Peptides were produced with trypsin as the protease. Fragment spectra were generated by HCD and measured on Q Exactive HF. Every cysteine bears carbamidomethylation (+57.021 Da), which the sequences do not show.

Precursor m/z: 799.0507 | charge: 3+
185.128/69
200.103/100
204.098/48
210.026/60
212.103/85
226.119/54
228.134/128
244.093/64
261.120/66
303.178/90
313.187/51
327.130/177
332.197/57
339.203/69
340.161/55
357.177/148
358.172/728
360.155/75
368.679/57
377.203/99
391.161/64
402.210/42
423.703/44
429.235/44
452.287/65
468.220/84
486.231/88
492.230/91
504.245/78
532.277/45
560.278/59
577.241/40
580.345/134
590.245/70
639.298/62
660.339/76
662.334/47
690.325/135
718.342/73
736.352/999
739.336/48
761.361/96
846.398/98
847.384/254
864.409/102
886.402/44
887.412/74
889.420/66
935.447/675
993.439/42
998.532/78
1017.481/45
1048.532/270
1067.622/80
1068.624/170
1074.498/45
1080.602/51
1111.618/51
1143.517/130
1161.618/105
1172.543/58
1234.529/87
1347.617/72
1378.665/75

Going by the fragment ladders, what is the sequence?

Taking the precursor at m/z 799.0507 with its charge of 3+, we get a neutral mass of 2394.130 Da.

Reading the y ions from the C-terminus, with water plus a proton (19.018) as the start:
y 377.203: +358.185 = an unread stretch
y 492.230: +115.027 = D
y 639.298: +147.068 = F
y 736.352: +97.054 = P
y 864.409: +128.057 = Q
y 935.447: +71.038 = A
y 1048.532: +113.085 = L/I
y 1161.618: +113.086 = L/I
y 1378.665: +217.047 = possibly C(+57.02) + G
Mass difference, last y ion to MH+: 1016.47 = an unread stretch

b fragments, read from the N-terminus, starting with one proton (1.007):
b2 228.134: +227.127 = possibly A + R, or L/I + N, or Q + V
b3 357.177: +129.043 = E
b4 504.245: +147.068 = F
b5 690.325: +186.080 = W
b6 761.361: +71.036 = A
b7 889.420: +128.059 = Q
b8 1017.481: +128.061 = Q
b9 1074.498: +57.017 = G
b10 1234.529: +160.031 = C(+57.02)
b11 1347.617: +113.088 = L/I

That gives [227.127]EFWAQQGCLLAQPFD[358.185]; these steps do not settle the rest. Leu and Ile weigh the same, so both are written L.

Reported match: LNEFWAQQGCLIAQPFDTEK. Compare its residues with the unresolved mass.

- LN: calculated 227.127, observed 227.127
- TEK: calculated 358.185, observed 358.185
Its calculated mass is 2394.131 Da, and the precursor gives 2394.130.

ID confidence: 0.99
Ion assignments: 377.203 is y3 +TEK, 492.230 is y4 +D, 639.298 is y5 +F, 736.352 is y6 +P, 368.679 is y6²⁺, 864.409 is y7 +Q, 935.447 is y8 +A, 1048.532 is y9 +I, 1161.618 is y10 +L, 1378.665 is y12 +GC, 228.134 is b2 +LN, 357.177 is b3 +E, 504.245 is b4 +F, 690.325 is b5 +W, 761.361 is b6 +A, 889.420 is b7 +Q, 1017.481 is b8 +Q, 1074.498 is b9 +G, 1234.529 is b10 +C, 1347.617 is b11 +L, 718.342 is y6-H2O, 846.398 is y7-H2O, 847.384 is y7-NH3, 423.703 is y7-H2O²⁺, 486.231 is b4-H2O, 662.334 is a5, 185.128 is int IA, 200.103 is int AQ, 226.119 is int QP, 244.093 is int NE, 313.187 is int IAQ, 360.155 is int PFD, 391.161 is int NEF, 577.241 is int NEFW, 590.245 is int PFDTE